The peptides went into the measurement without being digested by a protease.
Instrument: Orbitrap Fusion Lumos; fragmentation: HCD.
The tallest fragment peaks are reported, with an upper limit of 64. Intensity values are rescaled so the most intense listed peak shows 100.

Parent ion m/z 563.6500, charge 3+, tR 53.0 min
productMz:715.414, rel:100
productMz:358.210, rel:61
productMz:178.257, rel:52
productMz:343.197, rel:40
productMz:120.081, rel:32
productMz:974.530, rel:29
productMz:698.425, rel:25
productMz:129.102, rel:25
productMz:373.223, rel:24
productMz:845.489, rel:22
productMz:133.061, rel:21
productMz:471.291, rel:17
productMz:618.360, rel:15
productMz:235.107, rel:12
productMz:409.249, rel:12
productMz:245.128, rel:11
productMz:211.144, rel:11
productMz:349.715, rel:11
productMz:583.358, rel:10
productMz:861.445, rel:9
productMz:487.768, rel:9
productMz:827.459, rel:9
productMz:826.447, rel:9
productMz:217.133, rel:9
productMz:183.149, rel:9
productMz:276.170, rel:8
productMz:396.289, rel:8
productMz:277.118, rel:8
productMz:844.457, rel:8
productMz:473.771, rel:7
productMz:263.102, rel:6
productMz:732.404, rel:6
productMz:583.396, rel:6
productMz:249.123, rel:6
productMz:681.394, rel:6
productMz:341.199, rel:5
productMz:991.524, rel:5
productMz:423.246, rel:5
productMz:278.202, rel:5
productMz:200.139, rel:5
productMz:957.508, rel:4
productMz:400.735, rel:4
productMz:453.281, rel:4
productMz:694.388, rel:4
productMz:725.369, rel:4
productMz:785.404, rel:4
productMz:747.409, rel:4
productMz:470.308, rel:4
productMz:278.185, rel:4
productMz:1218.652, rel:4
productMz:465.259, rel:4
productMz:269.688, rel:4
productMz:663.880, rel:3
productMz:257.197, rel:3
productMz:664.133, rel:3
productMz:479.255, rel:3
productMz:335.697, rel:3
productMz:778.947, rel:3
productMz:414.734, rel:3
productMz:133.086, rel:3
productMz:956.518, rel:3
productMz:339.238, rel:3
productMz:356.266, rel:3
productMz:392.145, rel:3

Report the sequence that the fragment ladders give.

Precursor record: m/z 563.6500 | charge 3+ | neutral mass 1687.928 Da.

y ions in order from the C-terminus, measured from water plus a proton (19.018):
y1 133.061: +114.043 = N
y3 343.197: +210.136 = perhaps L/I + P (order unknown)
y4 471.291: +128.094 = K
y5 618.360: +147.069 = F
y6 715.414: +97.054 = P
y7 844.457: +129.043 = E
y8 991.524: +147.067 = F
Step from the final y ion to the whole peptide (MH+): 697.41 = an open gap

From the N-terminus, the b series, with one proton (1.007) as its origin:
b2 257.197: +256.190 = a mass that would fit K + K
b3 356.266: +99.069 = V
b4 470.308: +114.042 = N
b5 583.396: +113.088 = L/I
b6 698.425: +115.029 = D
b7 845.489: +147.064 = F
b8 974.530: +129.041 = E
b10 1218.652: +244.122 = perhaps F + P, or L/I + M (order unknown)

These singly charged ions give only part of the sequence: (256.190 Da)VNLDFEPFK(210.136 Da)N. I and L are not distinguished.

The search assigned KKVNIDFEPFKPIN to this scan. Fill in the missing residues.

KK accounts for the 256.190 gap (calc. 256.190).
PI accounts for the 210.136 gap (calc. 210.137).
Total: 1687.930 Da calculated, 1687.928 Da from the precursor.

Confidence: 0.99
Annotated peaks: 120.081 [imm(F)] | 129.102 [b2²⁺] | 133.061 [y1] | 183.149 [int. PI-CO] | 211.144 [int. PI] | 217.133 [int. PF-CO] | 235.107 [int. DF-CO] | 245.128 [int. PF] | 249.123 [int. FE-CO] | 257.197 [b2] | 263.102 [int. DF] | 276.170 [int. FK] | 277.118 [int. FE] | 339.238 [b3-NH3] | 341.199 [b6-NH3²⁺] | 343.197 [y3] | 349.715 [b6²⁺] | 356.266 [b3] | 358.210 [y6²⁺] | 373.223 [int. PFK] | 392.145 [int. DFE] | 414.734 [b7-NH3²⁺] | 423.246 [b7²⁺] | 453.281 [b4-NH3] | 470.308 [b4] | 471.291 [y4] | 479.255 [b8-NH3²⁺] | 487.768 [b8²⁺] | 583.358 [int. PFKPI] | 583.396 [b5] | 618.360 [y5] | 681.394 [b6-NH3] | 698.425 [b6] | 715.414 [y6] | 778.947 [b13²⁺] | 826.447 [y7-H2O] | 844.457 [y7] | 845.489 [b7] | 956.518 [b8-H2O] | 957.508 [b8-NH3] | 974.530 [b8] | 991.524 [y8] | 1218.652 [b10]